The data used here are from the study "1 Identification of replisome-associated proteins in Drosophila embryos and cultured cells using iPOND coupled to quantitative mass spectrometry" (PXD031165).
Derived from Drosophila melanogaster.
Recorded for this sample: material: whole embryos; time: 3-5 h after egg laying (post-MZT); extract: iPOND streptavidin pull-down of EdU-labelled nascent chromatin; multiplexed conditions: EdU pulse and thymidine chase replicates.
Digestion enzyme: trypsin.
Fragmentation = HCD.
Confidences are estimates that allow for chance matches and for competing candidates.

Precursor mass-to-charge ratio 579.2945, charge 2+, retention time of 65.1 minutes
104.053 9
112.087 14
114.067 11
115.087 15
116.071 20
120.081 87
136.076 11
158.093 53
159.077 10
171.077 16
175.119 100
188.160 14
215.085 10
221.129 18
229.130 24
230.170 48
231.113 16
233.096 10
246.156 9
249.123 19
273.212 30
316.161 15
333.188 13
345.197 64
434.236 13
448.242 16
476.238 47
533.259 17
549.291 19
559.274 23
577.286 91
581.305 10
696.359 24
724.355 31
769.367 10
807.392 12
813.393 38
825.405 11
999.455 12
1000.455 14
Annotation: y1+ 175.12 | b3+ 577.29 | imm(F) 120.08 | b1+ 345.20 | y1-NH3+ 158.09 | intact tag 230.17 | b2+ 476.24 | y7+ 813.39 | b4+ 724.36 | a4+ 696.36 | y2-NH3+ 229.13 | b3-H2O+ 559.27 | internal-TF 249.12 | a3+ 549.29 | internal-TF-CO 221.13 | a2+ 448.24 | internal-TF-H2O 231.11 | y3-NH3+ 316.16 | imm(R-NH3) 112.09 | y3+ 333.19 | y4+ 434.24 | b5-H2O+ 807.39 | b5+ 825.41 | internal-MT 233.10 | internal-SA 159.08 | y5+ 581.31 | internal-MT-H2O 215.09 | y2+ 246.16 | imm(M) 104.05
Call: (tmt)-DMTFTSAR (near certain, 99%)
Monoisotopic mass: 1156.5749 Da
Cleavages seen: 7 of 7
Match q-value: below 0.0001
Protein: DNA replication licensing factor Mcm7 (Mcm7, Q9XYU0)
Species: Drosophila melanogaster
Order not shown by the fragments: none